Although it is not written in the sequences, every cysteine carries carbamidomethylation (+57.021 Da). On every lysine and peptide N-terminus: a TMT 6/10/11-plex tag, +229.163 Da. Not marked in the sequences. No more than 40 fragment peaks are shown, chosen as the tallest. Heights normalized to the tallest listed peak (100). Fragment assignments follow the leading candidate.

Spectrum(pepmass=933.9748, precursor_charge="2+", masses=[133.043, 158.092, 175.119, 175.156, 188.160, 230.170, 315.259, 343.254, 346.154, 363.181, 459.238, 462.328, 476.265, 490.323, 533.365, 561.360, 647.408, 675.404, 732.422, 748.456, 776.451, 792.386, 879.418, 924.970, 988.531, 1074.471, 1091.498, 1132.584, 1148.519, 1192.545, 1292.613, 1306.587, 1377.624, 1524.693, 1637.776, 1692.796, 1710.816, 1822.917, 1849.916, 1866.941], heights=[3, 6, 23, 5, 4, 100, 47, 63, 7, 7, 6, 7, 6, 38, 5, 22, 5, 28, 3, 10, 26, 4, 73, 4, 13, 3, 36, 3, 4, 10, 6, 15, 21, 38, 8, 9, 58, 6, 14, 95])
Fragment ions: y1 +R (175.119); y3 +GM (363.181); y4 +L (476.265); y7 +GCV (792.386); y8 +S (879.418); y10 +PD (1091.498); y11 +T (1192.545); y12 +N (1306.587); y13 +A (1377.624); y14 +F (1524.693); b1 +I (343.254); b2 +F (490.323); b3 +A (561.360); b4 +N (675.404); b5 +T (776.451); b7 +PD (988.531); b9 +SG (1132.584); b10 +C (1292.613); y1-NH3 (158.092); y3-NH3 (346.154); y4-NH3 (459.238); y10-NH3 (1074.471); a1 (315.259); a2 (462.328); a3 (533.365); a4 (647.408); a5 (748.456); prec-H2O 2+ (924.970); prec (1866.941); immonium C(cam) (133.043); cleaved tag (230.170)
Rank 1: IFANTPDSGCVLGMR
Reliability: near certain, 99%
Chemical formula: C77[13C]4H132N21[15N]O24S2
Calculated mass: 1865.9331 Da
Precursor mass error: +1.1 ppm
Share of listed intensity explained: 87%
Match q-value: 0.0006
From protein: ATP-dependent 6-phosphofructokinase, muscle type (PFKM, P08237)
Protein's organism: Homo sapiens

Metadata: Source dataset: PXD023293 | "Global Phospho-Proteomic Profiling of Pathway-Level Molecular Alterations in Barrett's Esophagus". The sample comes from Homo sapiens. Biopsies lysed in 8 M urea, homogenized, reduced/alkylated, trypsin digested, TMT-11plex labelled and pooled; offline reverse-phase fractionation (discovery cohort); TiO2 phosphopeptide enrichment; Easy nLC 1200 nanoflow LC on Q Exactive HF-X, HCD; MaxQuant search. Sample details: material: esophageal biopsy; multiplexed: Barrett's esophagus, paired adjacent normal and non-Barrett's control biopsies. Enzyme: trypsin. Acquisition instrument: Q Exactive HF-X. Fragment peaks have been charge-reduced to 1+ wherever their charge could be determined.